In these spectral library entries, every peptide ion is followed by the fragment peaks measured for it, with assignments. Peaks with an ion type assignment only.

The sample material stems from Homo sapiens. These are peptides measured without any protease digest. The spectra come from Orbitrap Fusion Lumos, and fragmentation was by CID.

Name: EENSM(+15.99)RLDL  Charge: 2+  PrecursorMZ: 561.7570
229.118 15 y2-H2O
241.082 5 b2-H2O
247.129 46 y2
355.124 21 b3-H2O
360.213 6 y3
373.150 5 b6-H2O^2+
385.219 21 RLD internal
432.716 18 y7^2+
442.157 15 b4-H2O
487.205 100 b8-H2O^2+
496.212 47 b8^2+
516.313 33 y4
589.193 5 b5-H2O
663.350 14 y5
745.292 31 b6-H2O
750.384 24 y6
858.378 74 b7-H2O
864.423 24 y7
876.391 31 b7
973.405 94 b8-H2O
Conf.: 0.99

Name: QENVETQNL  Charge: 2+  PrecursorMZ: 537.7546
229.118 6 y2-NH3
246.144 33 y2
374.203 17 y3
454.194 16 b4-NH3
458.224 13 y4-NH3
471.218 30 b4
472.207 50 ENVE internal
475.251 98 y4
600.262 100 b5
604.294 23 y5
701.310 32 b6
811.359 13 b7-H2O
812.347 7 b7-NH3
829.368 67 b7
926.389 7 b8-NH3
943.408 20 b8
Conf.: 0.99

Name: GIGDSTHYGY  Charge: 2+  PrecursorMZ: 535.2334
143.118 5 a2
171.113 4 b2
182.082 4 y1
221.093 5 y2-H2O
228.135 2 b3
239.103 3 y2
325.649 1 b7-H2O^2+
343.162 7 b4
402.167 9 y3
407.180 1 b8-H2O^2+
412.184 1 b5-H2O
430.194 3 b5
435.691 3 b9-H2O^2+
441.176 5 y8-H2O^2+
444.697 2 b9^2+
450.181 7 y8^2+
506.723 2 y9^2+
539.226 1 y4
640.274 8 y5
650.297 3 b7-H2O
668.302 12 b7
727.307 18 y6
831.365 7 b8
842.334 8 y7
870.376 1 b9-H2O
881.345 8 y8-H2O
888.387 13 b9
899.355 100 y8
Conf.: 0.99

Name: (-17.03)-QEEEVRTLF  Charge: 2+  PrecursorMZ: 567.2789
166.086 15 y1
475.734 17 b8-H2O^2+
484.739 18 b8^2+
485.239 19 b8^2+ iso1
536.323 25 y4
580.233 18 b5-H2O
598.236 20 b5
635.393 5 y5
754.338 5 b6
855.394 7 b7
968.471 100 b8
Conf.: 0.95

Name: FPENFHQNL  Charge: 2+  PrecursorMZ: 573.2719
245.127 10 b2
246.144 7 y2
374.171 6 b3
450.703 10 b7^2+
490.732 11 y8-H2O^2+
491.224 37 y8-NH3^2+
499.738 100 y8^2+
507.724 49 b8^2+
508.221 56 b8^2+ iso1
511.261 19 y4
658.333 8 y5
772.335 45 b6
900.392 38 b7
901.412 44 y7
Conf.: 0.99

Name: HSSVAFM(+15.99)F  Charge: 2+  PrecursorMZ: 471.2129
166.087 23 y1
295.111 10 y2-H2O
313.122 34 y2
379.669 6 b7-H2O^2+
388.674 100 b7^2+
411.199 7 b4
439.216 13 parent-CH4SO^2+
482.238 16 b5
531.226 8 y4
629.306 57 b6
776.341 73 b7
Conf.: 0.95